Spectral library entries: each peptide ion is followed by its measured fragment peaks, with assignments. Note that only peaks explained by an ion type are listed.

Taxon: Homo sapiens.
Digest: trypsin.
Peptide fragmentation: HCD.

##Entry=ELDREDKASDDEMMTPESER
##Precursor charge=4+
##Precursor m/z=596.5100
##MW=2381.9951
picco 617.290 int. 100 <y5>
picco 391.194 int. 38 <y3>
picco 175.119 int. 27 <y1>
picco 520.237 int. 26 <y4>
picco 718.340 int. 16 <y6>
picco 758.336 int. 16 <b6>
picco 199.108 int. 14 <internal TP>
picco 245.077 int. 12 <internal ED>
picco 740.322 int. 11 <b6-H2O>
picco 831.366 int. 10 <y7-H2O>
picco 215.139 int. 9 <a2>
picco 229.118 int. 8 <internal LD>
picco 217.082 int. 8 <internal ES>
picco 201.124 int. 8 <internal LD-CO>
picco 233.096 int. 7 <internal MT>
picco 502.226 int. 7 <y4-H2O>
picco 231.062 int. 6 <internal DD>
picco 309.149 int. 6 <y5++>
picco 227.102 int. 6 <internal PE>
picco 360.104 int. 5 <internal DDE>
picco 318.094 int. 5 <internal SDD>
picco 203.066 int. 5 <internal SD>
picco 600.266 int. 5 <y5-NH3>
picco 849.377 int. 3 <y7>
picco 340.151 int. 3 <b3-H2O>
picco 886.424 int. 3 <b7>
picco 225.122 int. 3 <b2-H2O>
picco 643.309 int. 3 <b5>
picco 304.162 int. 3 <y2>
picco 189.087 int. 3 <internal ES-CO>
picco 185.057 int. 2 <internal SD-H2O>
picco 376.120 int. 2 <internal DEM>
picco 243.135 int. 2 <b2>
$$$$
Confidence in the match: good

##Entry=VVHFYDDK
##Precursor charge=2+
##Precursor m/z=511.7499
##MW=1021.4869
picco 129.102 int. 100 <y1-H2O>
picco 72.081 int. 67 <immonium V>
picco 84.081 int. 61 <immonium K-NH3>
picco 110.072 int. 45 <immonium H>
picco 147.113 int. 39 <y1>
picco 262.139 int. 39 <y2>
picco 412.681 int. 31 <y6++>
picco 136.076 int. 28 <immonium Y>
picco 171.149 int. 24 <a2>
picco 130.086 int. 22 <y1-NH3>
picco 687.298 int. 15 <y5>
picco 336.203 int. 13 <b3>
picco 285.135 int. 12 <internal HF>
picco 563.224 int. 11 <internal HFYD>
picco 120.081 int. 10 <immonium F>
picco 824.353 int. 9 <y6>
picco 462.215 int. 7 <y7++>
picco 88.040 int. 7 <immonium D>
picco 257.139 int. 6 <internal HF-CO>
picco 761.363 int. 6 <b6>
picco 199.144 int. 5 <b2>
picco 540.230 int. 5 <y4>
picco 237.134 int. 4 <internal VH>
picco 101.108 int. 4 <immonium K>
picco 377.168 int. 4 <y3>
$$$$
Confidence in the match: firm

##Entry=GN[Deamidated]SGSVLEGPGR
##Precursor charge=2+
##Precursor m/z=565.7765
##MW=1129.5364
picco 628.342 int. 100 <y6>
picco 386.215 int. 72 <y4>
picco 871.464 int. 57 <y9>
picco 515.258 int. 49 <y5>
picco 727.410 int. 39 <y7>
picco 814.442 int. 26 <y8>
picco 175.119 int. 17 <y1>
picco 260.088 int. 13 <b3>
picco 485.199 int. 12 <b6-H2O>
picco 173.056 int. 11 <b2>
picco 329.194 int. 10 <y3>
picco 958.494 int. 9 <y10>
picco 556.769 int. 9 <precursor-H2O++>
picco 386.131 int. 9 <b5-H2O>
picco 497.247 int. 8 <y5-H2O>
picco 404.141 int. 4 <b5>
picco 299.099 int. 4 <b4-H2O>
picco 232.093 int. 4 <a3>
picco 503.210 int. 4 <b6>
picco 242.077 int. 4 <b3-H2O>
picco 102.056 int. 3 <immonium E>
picco 341.146 int. 3 <internal EGPG>
picco 598.283 int. 3 <b7-H2O>
picco 475.216 int. 3 <a6>
picco 145.061 int. 3 <a2>
picco 940.486 int. 3 <y10-H2O>
picco 212.104 int. 3 <internal GPG>
$$$$
Confidence in the match: firm

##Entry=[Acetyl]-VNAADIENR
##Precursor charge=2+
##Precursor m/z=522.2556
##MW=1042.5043
picco 788.391 int. 100 <y7>
picco 646.312 int. 87 <y5>
picco 114.091 int. 86 <a1>
picco 717.349 int. 66 <y6>
picco 902.432 int. 61 <y8>
picco 256.129 int. 50 <b2>
picco 531.289 int. 44 <y4>
picco 175.119 int. 43 <y1>
picco 102.055 int. 26 <immonium E>
picco 418.205 int. 22 <y3>
picco 289.161 int. 20 <y2>
picco 327.166 int. 19 <b3>
picco 228.134 int. 14 <a2>
$$$$
Confidence in the match: firm

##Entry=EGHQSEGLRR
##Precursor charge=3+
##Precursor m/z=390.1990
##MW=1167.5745
picco 423.232 int. 100 <y7++>
picco 328.177 int. 74 <y8+++>
picco 359.203 int. 66 <y6++>
picco 384.195 int. 57 <precursor-H2O+++>
picco 414.719 int. 40 <y7-NH3++>
picco 175.119 int. 38 <y1>
picco 251.166 int. 36 <y4++>
picco 110.071 int. 35 <immonium H>
picco 347.184 int. 29 <y9+++>
picco 414.227 int. 26 <y7-H2O++>
picco 306.119 int. 23 <b3-H2O>
picco 484.299 int. 22 <y4-NH3>
picco 491.762 int. 21 <y8++>
picco 520.272 int. 18 <y9++>
picco 195.087 int. 13 <internal GH>
picco 323.146 int. 12 <internal GHQ>
picco 314.193 int. 10 <y2-NH3>
picco 169.061 int. 8 <b2-H2O>
picco 434.178 int. 8 <b4-H2O>
picco 167.093 int. 7 <internal GH-CO>
picco 613.342 int. 7 <y5-NH3>
picco 521.211 int. 7 <b5-H2O>
picco 324.131 int. 7 <b3>
picco 266.124 int. 5 <internal HQ>
picco 427.276 int. 5 <y3-NH3>
picco 717.401 int. 5 <y6>
picco 501.322 int. 5 <y4>
picco 483.249 int. 5 <y8-NH3++>
picco 828.432 int. 5 <y7-NH3>
picco 700.375 int. 4 <y6-NH3>
picco 112.087 int. 4 <immonium R-NH3>
picco 187.071 int. 4 <b2>
picco 159.076 int. 4 <a2>
picco 158.092 int. 4 <y1-NH3>
$$$$
Confidence in the match: firm